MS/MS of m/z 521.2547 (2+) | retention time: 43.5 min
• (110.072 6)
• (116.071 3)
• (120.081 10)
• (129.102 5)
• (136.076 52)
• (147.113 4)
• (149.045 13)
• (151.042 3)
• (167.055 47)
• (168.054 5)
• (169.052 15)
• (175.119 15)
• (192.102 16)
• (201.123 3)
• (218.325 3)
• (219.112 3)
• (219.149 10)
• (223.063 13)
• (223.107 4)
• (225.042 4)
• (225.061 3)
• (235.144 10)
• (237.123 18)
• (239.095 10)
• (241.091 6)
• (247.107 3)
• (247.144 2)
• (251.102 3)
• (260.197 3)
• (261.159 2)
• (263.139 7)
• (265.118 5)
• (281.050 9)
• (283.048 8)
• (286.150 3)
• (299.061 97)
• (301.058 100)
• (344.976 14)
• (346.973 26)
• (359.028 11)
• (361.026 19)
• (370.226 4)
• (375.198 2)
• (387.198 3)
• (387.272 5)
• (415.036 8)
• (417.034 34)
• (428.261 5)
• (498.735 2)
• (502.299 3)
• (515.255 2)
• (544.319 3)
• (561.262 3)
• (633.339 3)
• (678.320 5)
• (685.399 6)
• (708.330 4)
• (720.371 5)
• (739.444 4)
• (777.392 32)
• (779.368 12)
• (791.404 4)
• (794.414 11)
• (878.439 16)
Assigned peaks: 175.119 -> y1 +R, 387.272 -> y3 +VI, 502.299 -> y4 +D, 633.339 -> y5 +M, 720.371 -> y6 +S, 777.392 -> y7 +G, 878.439 -> y8 +T, 265.118 -> b2 +YT, 247.107 -> b2-H2O, 237.123 -> a2, 136.076 -> Imm-Y
Proposed sequence: YTGSMDVIR
P(correct): 0.99
Modifications: none; Molecular formula: C44H72N12O15S; Share of listed intensity explained: 20%; Source protein: Organic acid transporter (A0A0F7SQ92); Protein positions: 146-154

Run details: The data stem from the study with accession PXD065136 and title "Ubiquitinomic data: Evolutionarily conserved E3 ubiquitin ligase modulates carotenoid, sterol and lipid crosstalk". Source organism: Phaffia rhodozyma. Sample conditions: strain: CBS 6938; material: cells; time: 12 h culture; extract: K-ε-GG ubiquitin remnant peptide enrichment. Cleaved with trypsin. Spectra from Q Exactive HF-X, fragmentation method HCD.